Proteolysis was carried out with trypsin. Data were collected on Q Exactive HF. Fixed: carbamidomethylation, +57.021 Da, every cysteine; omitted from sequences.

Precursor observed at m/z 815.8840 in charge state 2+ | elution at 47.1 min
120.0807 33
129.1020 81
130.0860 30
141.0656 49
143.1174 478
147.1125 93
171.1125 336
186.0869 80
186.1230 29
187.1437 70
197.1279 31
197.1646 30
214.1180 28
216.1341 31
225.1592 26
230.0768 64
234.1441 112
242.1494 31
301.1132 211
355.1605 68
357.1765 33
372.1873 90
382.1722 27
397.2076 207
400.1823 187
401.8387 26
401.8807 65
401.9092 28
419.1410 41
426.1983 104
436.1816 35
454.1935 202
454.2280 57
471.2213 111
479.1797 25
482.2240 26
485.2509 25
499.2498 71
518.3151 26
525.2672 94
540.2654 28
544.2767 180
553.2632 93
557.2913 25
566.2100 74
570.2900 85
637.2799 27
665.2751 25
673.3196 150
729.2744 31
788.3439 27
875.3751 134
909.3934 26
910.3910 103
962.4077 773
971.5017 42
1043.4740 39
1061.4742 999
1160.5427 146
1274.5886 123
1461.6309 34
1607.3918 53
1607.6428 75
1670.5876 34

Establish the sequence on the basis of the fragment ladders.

The neutral mass calculated from the precursor m/z 815.8840 and charge 2+ is 1629.753 Da.

y ladder (C-terminus first), start = water + proton (19.018):
y1 147.1125: +128.0947 = K
y2 234.1441: +87.0316 = S
y3 397.2076: +163.0635 = Y
y4 544.2767: +147.0691 = F
y5 673.3196: +129.0429 = E
y6 788.3439: +115.0243 = D
y7 875.3751: +87.0312 = S
y8 962.4077: +87.0326 = S
y9 1061.4742: +99.0665 = V
y10 1160.5427: +99.0685 = V
y11 1274.5886: +114.0459 = N
Gap from the last y ion to MH+: 356.17 = a stretch that the mass alone does not identify

In the b series, reading runs from the N-terminus and begins at a proton (1.007):
b2 171.1125: +170.1052 = a mass that would fit A + V, or G + L/I
b3 242.1494: +71.0369 = A
b4 357.1765: +115.0271 = D
b5 471.2213: +114.0448 = N
b6 570.2900: +99.0687 = V

That gives [170.1052 Da]ADNVVSSDEFYSK; these steps do not settle the rest.

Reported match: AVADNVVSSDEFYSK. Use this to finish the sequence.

Gap 170.1052 -> AV (170.106)
Total: 1629.752 Da calculated, 1629.753 Da from the precursor.

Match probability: 99%
Identified fragments:
120.0807  imm F
129.1020  y1-H2O
130.0860  y1-NH3
143.1174  a2
147.1125  y1
171.1125  b2
186.1230  internal NV-CO
214.1180  internal NV
216.1341  y2-H2O
230.0768  internal DN
234.1441  y2
242.1494  b3
301.1132  internal ADN
357.1765  b4
397.2076  y3
400.1823  internal VADN
419.1410  internal SSDE
454.1935  b5-NH3
471.2213  b5
479.1797  internal SDEF
544.2767  y4
553.2632  b6-NH3
570.2900  b6
673.3196  y5
788.3439  y6
875.3751  y7
962.4077  y8
1043.4740  y9-H2O
1061.4742  y9
1160.5427  y10
1274.5886  y11